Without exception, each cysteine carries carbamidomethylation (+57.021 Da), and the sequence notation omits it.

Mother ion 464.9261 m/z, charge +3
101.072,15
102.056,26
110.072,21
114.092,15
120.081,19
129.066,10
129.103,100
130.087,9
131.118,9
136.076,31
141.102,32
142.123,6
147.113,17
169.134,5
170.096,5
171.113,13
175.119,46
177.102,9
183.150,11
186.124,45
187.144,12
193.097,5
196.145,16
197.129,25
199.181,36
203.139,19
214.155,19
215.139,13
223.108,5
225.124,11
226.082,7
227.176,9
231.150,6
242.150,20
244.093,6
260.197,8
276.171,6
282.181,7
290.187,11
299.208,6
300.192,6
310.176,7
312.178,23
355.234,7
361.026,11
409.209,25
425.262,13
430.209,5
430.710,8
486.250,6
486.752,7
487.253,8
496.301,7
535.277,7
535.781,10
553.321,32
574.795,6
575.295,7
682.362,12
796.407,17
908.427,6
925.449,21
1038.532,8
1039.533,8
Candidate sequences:
  ILQIENEGAIHR (prob. 99%)
Theoretical neutral mass: 1391.7521 Da; Intensity explained: 35%; Cleavages seen: 10 of 11; From protein: C4a anaphylatoxin (LOC100059239, A0A9L0R7H5); Residues: 930-941; Species: Equus caballus
Fragment matches:
175.119 y1
312.178 y2
425.262 y3
496.301 y4
553.321 y5
682.362 y6
796.407 y7
925.449 y8
1038.532 y9
227.176 b2
355.234 b3
908.427 y8-17
574.795 y10-18^2
199.181 a2
242.150 GAI internal
101.072 immonium Q
102.056 immonium E
110.072 immonium H
575.295 y10-18^2 isotope
1039.533 y9 isotope

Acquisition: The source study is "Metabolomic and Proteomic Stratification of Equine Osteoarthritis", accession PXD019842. The sample analysed here came from Equus caballus. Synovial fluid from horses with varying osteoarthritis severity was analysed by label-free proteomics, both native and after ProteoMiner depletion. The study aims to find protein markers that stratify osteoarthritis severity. Sample details: material: synovial fluid; extract: ProteoMiner depleted. The enzyme used for digestion was trypsin. MS instrument: Q Exactive.